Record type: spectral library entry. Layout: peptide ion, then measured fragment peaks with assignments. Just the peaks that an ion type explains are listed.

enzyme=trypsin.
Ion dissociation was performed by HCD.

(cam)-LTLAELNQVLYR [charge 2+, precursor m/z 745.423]
136.08 (int. 17) [imm Y]
143.12 (int. 100) [a1]
171.11 (int. 4) [b1]
175.12 (int. 14) [y1]
185.13 (int. 6) [internal LA]
201.09 (int. 6) [internal AE]
244.17 (int. 6) [a2]
254.15 (int. 47) [b2-18]
272.16 (int. 10) [b2]
338.18 (int. 8) [y2]
367.23 (int. 16) [b3-18]
451.27 (int. 8) [y3]
550.34 (int. 5) [y4]
792.44 (int. 13) [y6]
905.52 (int. 10) [y7]
1034.56 (int. 12) [y8]
1105.60 (int. 16) [y9]
1218.68 (int. 14) [y10]
Conf.: 0.85